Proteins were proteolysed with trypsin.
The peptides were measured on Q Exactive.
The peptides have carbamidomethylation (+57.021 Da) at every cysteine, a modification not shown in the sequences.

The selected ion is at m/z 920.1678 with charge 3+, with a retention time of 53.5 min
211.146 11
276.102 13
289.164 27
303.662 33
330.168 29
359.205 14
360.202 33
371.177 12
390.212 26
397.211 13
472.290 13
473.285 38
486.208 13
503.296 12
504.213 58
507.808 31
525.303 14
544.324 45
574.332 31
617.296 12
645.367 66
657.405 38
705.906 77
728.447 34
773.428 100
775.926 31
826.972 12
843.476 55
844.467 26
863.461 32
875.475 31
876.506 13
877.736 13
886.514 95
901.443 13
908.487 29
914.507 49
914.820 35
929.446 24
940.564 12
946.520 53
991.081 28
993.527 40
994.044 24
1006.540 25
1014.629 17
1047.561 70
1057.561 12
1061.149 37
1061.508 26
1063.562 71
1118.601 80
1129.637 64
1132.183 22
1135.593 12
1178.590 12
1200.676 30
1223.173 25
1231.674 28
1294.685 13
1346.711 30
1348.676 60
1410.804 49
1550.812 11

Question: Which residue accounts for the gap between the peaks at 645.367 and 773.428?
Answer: The interval measures 128.061 and matches glutamine (Q), residue mass 128.059.

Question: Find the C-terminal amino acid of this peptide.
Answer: Arginine, i.e. R.

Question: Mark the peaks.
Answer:
390.212,y4
503.296,y5 +L
574.332,y6 +A
645.367,y7 +A
773.428,y8 +Q
886.514,y9 +L
507.808,y10^2 +K
1129.637,y11 +D
1200.676,y12 +A
1410.804,y14 +PL
705.906,y14^2
826.972,y16^2 +LE
876.506,y17^2 +V
940.564,y18^2 +K
991.081,y19^2 +T
1294.685,y25^2
863.461,y25^3
1348.676,b13
993.527,b19^2
1057.561,b20^2 +Q
397.211,internal-PLAD
525.303,internal-PLADK

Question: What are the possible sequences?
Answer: GLGSGENYTKVLEPLADKLQAALGASR - 99%